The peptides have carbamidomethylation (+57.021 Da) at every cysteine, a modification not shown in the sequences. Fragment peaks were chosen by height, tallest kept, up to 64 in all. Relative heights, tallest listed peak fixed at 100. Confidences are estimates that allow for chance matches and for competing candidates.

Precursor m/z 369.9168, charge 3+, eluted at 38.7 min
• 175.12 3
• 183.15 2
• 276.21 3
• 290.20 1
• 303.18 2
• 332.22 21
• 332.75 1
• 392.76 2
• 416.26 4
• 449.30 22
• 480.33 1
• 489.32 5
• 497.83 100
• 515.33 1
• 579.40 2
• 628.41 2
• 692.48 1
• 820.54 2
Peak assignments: y1 at 175.12, y2 at 303.18, y3 at 416.26, y4 at 515.33, y5 at 628.41, y6^2 at 392.76, y7^2 at 449.30, y8^2 at 497.83, y8^3 at 332.22, b4 at 480.33, b6 at 692.48, y8-NH3^2 at 489.32, a2 at 183.15, internal-PLRLV at 579.40
Top candidate: LPLRLVLQR 99%
Precursor mass error: -0.2 ppm; Share of listed intensity explained: 96%; Stretches of unproven order: none

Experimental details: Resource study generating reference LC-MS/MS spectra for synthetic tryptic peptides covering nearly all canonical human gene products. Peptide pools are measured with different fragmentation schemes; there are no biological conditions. Conditions of this sample: run type: standard. The fragmentation method was HCD. Sample: chemically synthesised peptides.